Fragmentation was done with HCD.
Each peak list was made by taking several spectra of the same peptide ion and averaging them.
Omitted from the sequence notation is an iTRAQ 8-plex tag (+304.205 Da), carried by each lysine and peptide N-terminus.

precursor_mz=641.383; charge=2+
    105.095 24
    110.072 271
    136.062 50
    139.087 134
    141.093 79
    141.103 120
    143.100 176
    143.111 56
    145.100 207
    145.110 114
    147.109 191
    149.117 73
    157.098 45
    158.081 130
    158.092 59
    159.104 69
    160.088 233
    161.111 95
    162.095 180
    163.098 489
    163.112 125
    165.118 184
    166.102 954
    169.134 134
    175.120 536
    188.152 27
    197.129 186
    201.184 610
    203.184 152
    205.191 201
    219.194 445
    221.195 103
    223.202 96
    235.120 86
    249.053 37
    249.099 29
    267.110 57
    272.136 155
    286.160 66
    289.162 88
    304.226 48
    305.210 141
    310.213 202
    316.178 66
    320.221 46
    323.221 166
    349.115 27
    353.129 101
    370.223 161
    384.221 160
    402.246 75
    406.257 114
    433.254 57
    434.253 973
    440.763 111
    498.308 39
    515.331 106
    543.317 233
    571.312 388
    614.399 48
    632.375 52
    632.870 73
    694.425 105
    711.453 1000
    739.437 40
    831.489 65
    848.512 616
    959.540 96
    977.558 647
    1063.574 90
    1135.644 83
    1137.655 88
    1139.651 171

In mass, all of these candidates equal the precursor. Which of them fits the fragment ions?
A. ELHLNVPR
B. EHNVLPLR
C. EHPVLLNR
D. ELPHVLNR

Answer: C
The matched b and y ions number 3 for A, 5 for B, 11 for C and 6 for D.

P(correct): 0.99
Peak annotations: immonium H at 110.072, y1-NH3 at 158.092, y1 at 175.120, y2-NH3 at 272.136, y2 at 289.162, tag ion at 305.210, internal-PVL at 310.213, b4^2 at 384.221, y3 at 402.246, a1 at 406.257, b1 at 434.253, b5^2 at 440.763, y4-NH3 at 498.308, y4 at 515.331, a2 at 543.317, b2 at 571.312, y5 at 614.399, parent-H2O^2 at 632.375, parent-NH3^2 at 632.870, y6-NH3 at 694.425, y6 at 711.453, y7-NH3 at 831.489, y7 at 848.512